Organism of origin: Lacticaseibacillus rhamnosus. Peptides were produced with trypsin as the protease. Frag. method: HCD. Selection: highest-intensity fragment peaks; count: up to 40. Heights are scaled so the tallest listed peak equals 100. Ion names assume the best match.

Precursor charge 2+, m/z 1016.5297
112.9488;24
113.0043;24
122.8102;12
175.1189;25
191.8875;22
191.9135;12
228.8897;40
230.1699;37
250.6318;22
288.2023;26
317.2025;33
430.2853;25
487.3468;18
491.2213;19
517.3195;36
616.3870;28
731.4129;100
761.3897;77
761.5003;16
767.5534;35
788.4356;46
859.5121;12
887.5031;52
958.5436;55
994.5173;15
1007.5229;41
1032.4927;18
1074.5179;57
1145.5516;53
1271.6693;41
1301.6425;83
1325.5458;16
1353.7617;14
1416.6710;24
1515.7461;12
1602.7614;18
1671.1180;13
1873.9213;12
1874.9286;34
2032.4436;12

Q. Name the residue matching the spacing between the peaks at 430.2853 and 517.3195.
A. Gap 87.0342: serine (S), residue mass 87.0320.

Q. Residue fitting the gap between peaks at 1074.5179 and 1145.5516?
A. Measured gap 71.0337 versus residue mass 71.0371: a match to alanine (A).

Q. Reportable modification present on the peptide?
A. Yes. Reportable: a TMT 6/10/11-plex tag on the N-terminus.

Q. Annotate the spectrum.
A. 175.12 y(1), 761.39 y(7), 1074.52 y(10), 1145.55 y(11), 1301.64 y(13), 1416.67 y(14), 1515.75 y(15), 1602.76 y(16), 317.20 b(1), 430.29 b(2), 517.32 b(3), 616.39 b(4), 731.41 b(5), 788.44 b(6), 887.50 b(7), 958.54 b(8), 1271.67 b(11), 859.51 a(7), 1007.52 parent-H2O²⁺, 230.17 cleaved tag

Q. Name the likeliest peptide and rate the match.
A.
  [TMT6plex]-SLSVDGVAPTDSNVATNR (very high)